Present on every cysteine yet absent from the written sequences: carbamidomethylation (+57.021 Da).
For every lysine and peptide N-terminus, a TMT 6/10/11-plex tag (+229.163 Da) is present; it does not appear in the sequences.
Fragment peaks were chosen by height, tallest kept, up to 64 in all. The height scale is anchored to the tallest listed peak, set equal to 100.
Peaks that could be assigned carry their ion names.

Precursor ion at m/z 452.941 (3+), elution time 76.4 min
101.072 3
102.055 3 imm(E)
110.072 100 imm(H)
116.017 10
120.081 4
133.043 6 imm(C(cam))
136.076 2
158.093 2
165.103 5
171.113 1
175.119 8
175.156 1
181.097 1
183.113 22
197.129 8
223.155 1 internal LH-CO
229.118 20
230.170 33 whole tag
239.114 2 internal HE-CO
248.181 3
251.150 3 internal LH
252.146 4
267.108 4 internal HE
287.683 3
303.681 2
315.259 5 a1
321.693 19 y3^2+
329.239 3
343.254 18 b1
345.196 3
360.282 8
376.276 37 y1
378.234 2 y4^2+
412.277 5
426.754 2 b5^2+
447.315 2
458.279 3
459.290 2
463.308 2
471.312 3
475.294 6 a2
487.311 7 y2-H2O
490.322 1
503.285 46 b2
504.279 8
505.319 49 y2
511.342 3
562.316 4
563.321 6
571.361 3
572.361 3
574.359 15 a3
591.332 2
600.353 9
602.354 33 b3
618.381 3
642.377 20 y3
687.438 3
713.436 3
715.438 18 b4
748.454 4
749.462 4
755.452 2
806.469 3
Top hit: LCVLHEK
Est. probability: 0.99
Other contenders: none
Calculated mass: 1355.8001 Da
Share of listed intensity explained: 69%
Backbone bonds with an ion: 6 of 6
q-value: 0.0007
Precursor neutral mass: 1355.801 Da
Order taken from the database: none

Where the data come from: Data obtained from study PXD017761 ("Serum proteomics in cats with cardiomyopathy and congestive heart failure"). Derived from Felis catus. Sample conditions: material: serum. Enzymatic digestion was performed using trypsin. Instrument for these spectra: Q Exactive.